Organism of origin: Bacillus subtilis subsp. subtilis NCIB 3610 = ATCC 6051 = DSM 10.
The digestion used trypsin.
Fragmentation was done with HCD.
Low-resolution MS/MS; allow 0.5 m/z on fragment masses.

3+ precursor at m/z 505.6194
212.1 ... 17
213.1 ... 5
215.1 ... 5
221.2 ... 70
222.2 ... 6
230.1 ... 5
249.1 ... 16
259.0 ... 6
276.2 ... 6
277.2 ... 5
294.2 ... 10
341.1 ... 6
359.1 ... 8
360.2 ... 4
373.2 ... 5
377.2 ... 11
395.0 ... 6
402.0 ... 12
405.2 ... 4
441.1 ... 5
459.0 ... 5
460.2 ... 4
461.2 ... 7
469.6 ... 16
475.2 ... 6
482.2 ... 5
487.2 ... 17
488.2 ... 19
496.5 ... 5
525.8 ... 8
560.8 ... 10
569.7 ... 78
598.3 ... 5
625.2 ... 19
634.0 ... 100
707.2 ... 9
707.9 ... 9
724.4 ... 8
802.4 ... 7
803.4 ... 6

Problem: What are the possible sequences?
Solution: TFESIGRPLPNRK (99%)

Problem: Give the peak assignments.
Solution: {"634.0": "y11++", "569.7": "y10++", "221.2": "a2+", "249.1": "b2+", "469.6": "y8++", "560.8": "y10-NH3++ or y10-H2O++", "294.2": "y7+++", "525.8": "y9++", "724.4": "y6+"}

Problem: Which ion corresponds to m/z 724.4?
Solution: For m/z 724.4, the assignment is y6+: the last 6 residues (PLPNRK), charge 1+.

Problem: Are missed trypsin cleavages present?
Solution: 1 left uncut: after R12.